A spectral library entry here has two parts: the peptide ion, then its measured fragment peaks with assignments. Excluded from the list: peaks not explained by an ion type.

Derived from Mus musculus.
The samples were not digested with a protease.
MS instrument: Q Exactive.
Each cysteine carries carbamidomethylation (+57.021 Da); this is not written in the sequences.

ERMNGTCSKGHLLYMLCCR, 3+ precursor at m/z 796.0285
110.072	18 [immonium H]
133.043	4 [immonium C(cam)]
136.076	16 [immonium Y]
167.092	5 [int(GH-CO)]
175.119	13 [y1]
195.088	13 [int(GH)]
223.155	4 [int(HL-CO)]
251.150	9 [int(HL)]
269.124	7 [b2-NH3]
308.171	8 [int(GHL)]
318.122	3 [y2-NH3]
478.155	5 [y3-NH3]
495.179	7 [y3]
608.264	11 [y4]
689.299	4 [b6]
739.304	21 [y5]
902.366	54 [y6]
908.374	5 [a8]
936.368	5 [b8]
1015.453	71 [y7]
1064.459	8 [b9]
1103.462	10 [b10-H2O]
1121.471	13 [b10]
1128.533	39 [y8]
1230.544	59 [a11]
1240.528	12 [b11-H2O]
1258.540	30 [b11]
1343.630	52 [a12]
1353.608	5 [b12-H2O]
1371.627	29 [b12]
1456.706	13 [a13]
1466.694	6 [b13-H2O]
1484.706	21 [b13]
1647.763	9 [b14]
2386.057	100 [parent]
Conf.: secure

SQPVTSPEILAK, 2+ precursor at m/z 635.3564
101.070	15 [immonium Q]
102.055	11 [immonium E]
129.102	100 [y1-H2O]
147.113	15 [y1]
199.071	14 [b2-NH3]
200.140	5 [y2-H2O]
201.123	14 [y2-NH3]
216.098	66 [b2]
218.149	12 [y2]
295.138	4 [b3-H2O]
298.174	12 [int(PVT)]
313.152	5 [b3]
331.232	15 [y3]
340.187	14 [int(PEI)]
444.317	5 [y4]
453.269	5 [int(PEIL)]
518.805	7 [y10-H2O 2+]
527.808	10 [y10 2+]
670.411	36 [y6]
757.440	15 [y7]
858.487	94 [y8]
957.546	9 [y9]
1054.615	69 [y10]
Conf.: secure